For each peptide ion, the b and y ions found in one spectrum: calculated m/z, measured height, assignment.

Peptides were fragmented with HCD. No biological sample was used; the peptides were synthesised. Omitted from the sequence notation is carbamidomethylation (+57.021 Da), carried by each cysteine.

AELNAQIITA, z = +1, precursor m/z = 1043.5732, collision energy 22
428.214	29	b_4
499.251	77	b_5
545.329	93	y_5
616.366	44	y_6
627.310	299	b_6
730.409	23	y_7
740.394	999	b_7
843.493	38	y_8
853.478	732	b_8
954.525	344	b_9

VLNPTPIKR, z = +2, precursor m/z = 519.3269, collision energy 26
175.119	70	y_1
213.160	357	b_2
327.203	277	b_3
356.229	134	y_6^2
413.251	783	y_7^2
469.793	214	y_8^2
513.351	146	y_4
614.398	40	y_5
711.451	999	y_6
825.494	514	y_7
938.578	21	y_8

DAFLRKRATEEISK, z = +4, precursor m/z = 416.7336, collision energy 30
147.113	89	y_1
174.118	9	y_3^2
187.071	64	b_2
234.145	157	y_2
347.229	76	y_3
396.888	7	b_10^3
406.570	20	y_10^3
439.902	23	b_11^3
444.264	132	b_7^2
444.265	132	y_11^3
476.271	30	y_4
493.288	999	y_12^3
516.967	348	y_13^3
530.307	14	b_9^2
531.301	14	y_9^2
594.828	40	b_10^2
659.349	145	b_11^2
715.891	21	b_12^2
777.399	8	y_7

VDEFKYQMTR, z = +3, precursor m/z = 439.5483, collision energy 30
175.119	200	y_1
215.103	144	b_2
276.167	235	y_2
407.207	149	y_3
413.716	284	y_6^2
487.250	270	y_7^2
535.266	321	y_4
551.771	125	y_8^2
609.285	553	y_9^2
698.329	999	y_5
826.424	309	y_6
973.492	110	y_7

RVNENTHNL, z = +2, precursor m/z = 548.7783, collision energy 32
132.102	23	y_1
246.145	137	y_2
256.177	16	b_2
357.680	40	b_6^2
370.220	31	b_3
383.204	149	y_3
426.210	625	b_7^2
483.231	888	b_8^2
499.262	107	b_4
598.294	19	y_5
613.305	248	b_5
714.353	999	b_6
841.380	14	y_7
851.412	363	b_7

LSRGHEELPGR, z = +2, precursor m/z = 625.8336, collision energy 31
175.119	558	y_1
329.193	415	y_3
357.224	298	b_3
442.277	759	y_4
447.725	86	y_8^2
525.776	87	y_9^2
571.320	518	y_5
680.347	344	b_6
700.362	114	y_6
809.390	999	b_7
837.421	163	y_7
894.443	699	y_8
922.474	755	b_8
1076.548	201	b_10

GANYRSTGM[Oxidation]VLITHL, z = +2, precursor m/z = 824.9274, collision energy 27
269.161	999	y_2
370.208	890	y_3
483.293	135	y_4
527.243	225	b_10^2
596.377	85	y_5
649.305	87	b_6
690.851	276	b_13^2
759.380	624	b_14^2
807.374	112	b_8
1053.478	236	b_10
1166.562	411	b_11
1279.646	797	b_12
1380.694	534	b_13

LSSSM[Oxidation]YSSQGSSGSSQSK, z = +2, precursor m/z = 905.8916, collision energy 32
147.113	73	y_1
201.123	103	b_2
234.145	200	y_2
362.203	80	y_3
449.235	248	y_4
522.223	62	b_5
536.267	125	y_5
593.289	330	y_6
645.284	26	y_13^2
680.321	379	y_7
685.286	47	b_6
718.802	35	y_14^2
762.318	29	y_15^2
767.353	248	y_8
805.834	45	y_16^2
824.374	951	y_9
952.433	242	y_10
987.409	35	b_9
1039.465	723	y_11
1126.497	999	y_12
1289.560	659	y_13
1436.596	78	y_14
1523.628	41	y_15
1610.660	40	y_16

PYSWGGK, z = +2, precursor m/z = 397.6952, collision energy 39
147.113	257	y_1
204.134	335	y_2
261.123	110	b_2
261.156	999	y_3
348.155	60	b_3
447.235	398	y_4
534.267	487	y_5
697.330	329	y_6